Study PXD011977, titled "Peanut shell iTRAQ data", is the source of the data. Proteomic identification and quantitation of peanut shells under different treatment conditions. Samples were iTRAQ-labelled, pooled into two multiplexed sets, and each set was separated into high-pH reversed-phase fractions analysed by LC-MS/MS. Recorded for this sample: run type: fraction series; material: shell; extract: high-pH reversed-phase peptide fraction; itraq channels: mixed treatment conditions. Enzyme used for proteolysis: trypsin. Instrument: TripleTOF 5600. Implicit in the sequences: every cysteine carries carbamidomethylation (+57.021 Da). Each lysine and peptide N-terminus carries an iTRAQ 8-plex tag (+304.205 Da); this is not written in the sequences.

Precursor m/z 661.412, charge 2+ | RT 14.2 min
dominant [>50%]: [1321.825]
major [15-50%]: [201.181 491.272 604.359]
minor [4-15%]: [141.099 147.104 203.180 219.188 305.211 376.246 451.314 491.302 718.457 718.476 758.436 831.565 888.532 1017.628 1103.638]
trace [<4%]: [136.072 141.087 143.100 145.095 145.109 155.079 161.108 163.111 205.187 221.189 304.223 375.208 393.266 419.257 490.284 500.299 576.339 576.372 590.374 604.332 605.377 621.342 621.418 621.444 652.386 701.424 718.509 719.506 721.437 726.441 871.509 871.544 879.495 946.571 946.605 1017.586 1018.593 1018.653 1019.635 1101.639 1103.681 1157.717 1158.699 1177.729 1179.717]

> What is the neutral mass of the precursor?
The expression (m/z − 1.00728) × 2 evaluates to 1320.809 Da.

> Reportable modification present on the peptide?
The answer is no.

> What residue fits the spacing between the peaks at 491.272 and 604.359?
Gap 113.087: leucine or isoleucine (L/I), residue mass 113.084.

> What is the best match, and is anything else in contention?
ADLPGLK
P(correct): 99%

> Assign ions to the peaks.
[(305.211, "cleaved tag"), (376.246, "b1"), (451.314, "y1"), (491.272, "b2"), (576.372, "a3"), (604.359, "b3"), (621.418, "y3"), (701.424, "b4"), (718.476, "y4"), (758.436, "b5"), (831.565, "y5"), (871.509, "b6"), (946.571, "y6"), (1321.825, "precursor")]

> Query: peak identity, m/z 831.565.
Peak at m/z 831.565, assigned y5: the last 5 residues (LPGLK), charge 1+.

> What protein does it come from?
SHSP domain-containing protein (Ahy_B03g063188, A0A444ZWK8), residues 270 to 276 (not unique: other genes encoding it, 10).

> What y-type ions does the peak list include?
y1, y3, y4, y5 and y6.

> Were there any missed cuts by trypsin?
No missed sites.